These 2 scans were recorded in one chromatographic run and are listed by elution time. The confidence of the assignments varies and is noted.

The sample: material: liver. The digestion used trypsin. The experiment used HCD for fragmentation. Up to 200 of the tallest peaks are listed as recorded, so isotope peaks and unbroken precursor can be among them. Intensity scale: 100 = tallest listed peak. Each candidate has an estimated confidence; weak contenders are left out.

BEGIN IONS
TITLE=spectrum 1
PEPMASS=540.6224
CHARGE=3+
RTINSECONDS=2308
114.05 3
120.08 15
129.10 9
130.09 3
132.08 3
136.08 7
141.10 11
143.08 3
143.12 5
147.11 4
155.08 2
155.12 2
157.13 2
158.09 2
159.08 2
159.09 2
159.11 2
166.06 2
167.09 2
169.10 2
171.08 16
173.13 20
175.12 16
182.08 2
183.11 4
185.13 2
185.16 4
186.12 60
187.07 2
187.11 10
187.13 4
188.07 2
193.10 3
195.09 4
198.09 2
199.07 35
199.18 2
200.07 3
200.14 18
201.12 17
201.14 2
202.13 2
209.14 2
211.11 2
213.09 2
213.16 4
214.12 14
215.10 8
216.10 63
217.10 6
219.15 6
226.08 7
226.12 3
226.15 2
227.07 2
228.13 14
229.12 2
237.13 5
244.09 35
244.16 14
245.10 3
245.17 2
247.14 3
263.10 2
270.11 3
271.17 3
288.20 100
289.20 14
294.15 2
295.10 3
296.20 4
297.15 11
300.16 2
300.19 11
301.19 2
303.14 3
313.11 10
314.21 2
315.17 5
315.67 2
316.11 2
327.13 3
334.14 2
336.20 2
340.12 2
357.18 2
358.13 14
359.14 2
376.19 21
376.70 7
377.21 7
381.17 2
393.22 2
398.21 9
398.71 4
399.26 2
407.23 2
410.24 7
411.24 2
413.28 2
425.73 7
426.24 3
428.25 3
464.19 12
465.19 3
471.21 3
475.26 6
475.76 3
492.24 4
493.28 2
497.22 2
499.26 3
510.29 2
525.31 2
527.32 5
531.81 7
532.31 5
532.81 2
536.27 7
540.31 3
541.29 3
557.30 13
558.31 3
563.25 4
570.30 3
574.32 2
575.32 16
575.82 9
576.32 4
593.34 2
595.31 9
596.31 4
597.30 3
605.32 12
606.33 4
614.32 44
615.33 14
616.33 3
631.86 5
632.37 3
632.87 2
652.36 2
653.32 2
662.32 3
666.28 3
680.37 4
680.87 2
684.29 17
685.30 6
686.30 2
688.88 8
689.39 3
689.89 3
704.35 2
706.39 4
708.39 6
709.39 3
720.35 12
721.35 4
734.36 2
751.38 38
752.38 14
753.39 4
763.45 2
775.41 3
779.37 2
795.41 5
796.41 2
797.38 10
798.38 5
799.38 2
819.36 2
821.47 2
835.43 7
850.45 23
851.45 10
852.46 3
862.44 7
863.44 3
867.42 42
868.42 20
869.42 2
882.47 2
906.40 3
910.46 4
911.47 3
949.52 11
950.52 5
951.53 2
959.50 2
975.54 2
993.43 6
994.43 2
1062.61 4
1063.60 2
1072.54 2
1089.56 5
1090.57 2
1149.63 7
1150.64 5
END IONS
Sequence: (+57.02)-GENLSLVVHGPGDIR (0.55) or GE(+57.02)NLSLVVHGPGDIR (0.10) or another sequence or form (0.35)
These differ only in where the modification sits.
Peak assignments (first sequence): 175.12 is y1, 288.20 is y2, 557.30 is y5, 614.32 is y6, 751.38 is y7, 376.19 is y7++, 850.45 is y8, 425.73 is y8++, 949.52 is y9, 475.26 is y9++, 1062.61 is y10, 531.81 is y10++, 1149.63 is y11, 575.32 is y11++, 631.86 is y12++, 688.88 is y13++, 244.09 is b2, 358.13 is b3, 471.21 is b4, 158.09 is y1-NH3, 271.17 is y2-NH3, 597.30 is y6-NH3, 734.36 is y7-NH3, 680.37 is y13-NH3++, 226.08 is b2-H2O, 340.12 is b3-H2O, 653.32 is b6-H2O, 216.10 is a2, 155.08 is internal-GP, 167.09 is internal-HG-CO, 173.13 is internal-LS-CO, 183.11 is internal-LS-H2O, 185.16 is internal-LV-CO, 195.09 is internal-HG, 200.14 is internal-NL-CO, 201.12 is internal-LS, 209.14 is internal-VH-CO, 213.16 is internal-LV, 228.13 is internal-NL, 229.12 is internal-DI, 237.13 is internal-VH, 270.11 is internal-PGD, 296.20 is internal-LSL-H2O, 297.15 is internal-NLS-H2O, 300.19 is internal-SLV, 314.21 is internal-LSL, 315.17 is internal-NLS, 327.13 is internal-GPGD, 336.20 is internal-VVH, 399.26 is internal-SLVV, 413.28 is internal-LSLV, 428.25 is internal-NLSL, 201.14 is internal-NL-CO isotope, 202.13 is internal-LS isotope, 217.10 is a2 isotope, 245.10 is b2 isotope, 289.20 is y2 isotope, 301.19 is internal-SLV isotope, 359.14 is b3 isotope, 376.70 is y7++ isotope, 475.76 is y9++ isotope, 532.31 is y10++ isotope, 558.31 is y5 isotope, 575.82 is y11++ isotope, 576.32 is y11++ 2nd isotope, 615.33 is y6 isotope, 616.33 is y6 2nd isotope, 632.37 is y12++ isotope, 632.87 is y12++ 2nd isotope, 680.87 is y13-NH3++ isotope, 689.39 is y13++ isotope, 689.89 is y13++ 2nd isotope, 752.38 is y7 isotope, 753.39 is y7 2nd isotope, 851.45 is y8 isotope, 852.46 is y8 2nd isotope, 950.52 is y9 isotope, 951.53 is y9 2nd isotope, 1063.60 is y10 isotope, 1150.64 is y11 isotope

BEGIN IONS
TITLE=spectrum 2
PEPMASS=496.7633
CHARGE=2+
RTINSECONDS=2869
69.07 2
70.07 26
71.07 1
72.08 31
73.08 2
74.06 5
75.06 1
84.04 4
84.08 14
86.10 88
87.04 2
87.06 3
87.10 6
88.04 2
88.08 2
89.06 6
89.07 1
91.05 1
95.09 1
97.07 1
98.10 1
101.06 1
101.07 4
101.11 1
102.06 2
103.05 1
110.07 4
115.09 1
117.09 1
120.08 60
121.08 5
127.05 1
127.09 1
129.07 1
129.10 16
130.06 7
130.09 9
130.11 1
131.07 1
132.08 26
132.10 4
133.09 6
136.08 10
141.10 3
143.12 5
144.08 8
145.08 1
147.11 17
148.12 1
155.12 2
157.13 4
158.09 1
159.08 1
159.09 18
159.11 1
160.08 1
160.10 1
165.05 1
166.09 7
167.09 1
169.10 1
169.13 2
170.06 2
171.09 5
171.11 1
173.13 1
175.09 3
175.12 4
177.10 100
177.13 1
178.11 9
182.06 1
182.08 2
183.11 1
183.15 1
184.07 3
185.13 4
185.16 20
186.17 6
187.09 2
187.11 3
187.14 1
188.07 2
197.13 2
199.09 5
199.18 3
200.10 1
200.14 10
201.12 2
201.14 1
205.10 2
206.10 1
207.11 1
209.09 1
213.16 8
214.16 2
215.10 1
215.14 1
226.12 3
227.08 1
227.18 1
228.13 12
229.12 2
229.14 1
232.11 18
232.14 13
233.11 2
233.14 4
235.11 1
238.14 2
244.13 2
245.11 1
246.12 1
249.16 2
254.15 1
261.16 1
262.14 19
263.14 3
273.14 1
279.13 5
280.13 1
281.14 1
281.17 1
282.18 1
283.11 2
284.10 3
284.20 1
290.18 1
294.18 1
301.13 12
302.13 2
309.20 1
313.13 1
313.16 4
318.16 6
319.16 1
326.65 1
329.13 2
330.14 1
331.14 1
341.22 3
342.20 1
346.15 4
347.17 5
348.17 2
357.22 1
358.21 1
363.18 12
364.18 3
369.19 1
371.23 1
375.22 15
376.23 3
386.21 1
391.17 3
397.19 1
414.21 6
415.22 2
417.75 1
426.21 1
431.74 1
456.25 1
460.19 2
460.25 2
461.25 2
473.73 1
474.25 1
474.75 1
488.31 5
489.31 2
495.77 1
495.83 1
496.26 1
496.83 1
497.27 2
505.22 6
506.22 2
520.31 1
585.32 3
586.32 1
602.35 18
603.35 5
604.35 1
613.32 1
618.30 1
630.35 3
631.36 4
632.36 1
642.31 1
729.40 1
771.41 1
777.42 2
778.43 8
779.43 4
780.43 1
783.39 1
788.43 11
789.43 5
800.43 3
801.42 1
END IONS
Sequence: (+57.02)-FWNILDK (0.90)
Share of listed intensity explained: 56%
Peak assignments: 147.11 is y1, 262.14 is y2, 375.22 is y3, 488.31 is y4, 602.35 is y5, 788.43 is y6, 205.10 is b1, 391.17 is b2, 505.22 is b3, 618.30 is b4, 129.10 is y1-H2O, 130.09 is y1-NH3, 244.13 is y2-H2O, 245.11 is y2-NH3, 357.22 is y3-H2O, 585.32 is y5-NH3, 771.41 is y6-NH3, 386.21 is y6-NH3++, 177.10 is a1, 363.18 is a2, 199.18 is internal-IL-CO, 200.14 is internal-NI-CO, 201.12 is internal-LD-CO, 227.18 is internal-IL, 228.13 is internal-NI, 229.12 is internal-LD, 301.13 is internal-WN, 341.22 is internal-NIL, 342.20 is internal-ILD, 414.21 is internal-WNI, 456.25 is internal-NILD, 84.08 is immonium K-NH3, 86.10 is immonium L/I, 87.06 is immonium N, 88.04 is immonium D, 101.11 is immonium K, 120.08 is immonium F, 159.09 is immonium W, 87.10 is immonium L/I isotope, 121.08 is immonium F isotope, 130.11 is y1-H2O isotope, 148.12 is y1 isotope, 160.10 is immonium W isotope, 178.11 is a1 isotope, 201.14 is internal-NI-CO isotope, 206.10 is b1 isotope, 229.14 is internal-NI isotope, 263.14 is y2 isotope, 302.13 is internal-WN isotope, 364.18 is a2 isotope, 376.23 is y3 isotope, 415.22 is internal-WNI isotope, 489.31 is y4 isotope, 506.22 is b3 isotope, 586.32 is y5-NH3 isotope, 603.35 is y5 isotope, 789.43 is y6 isotope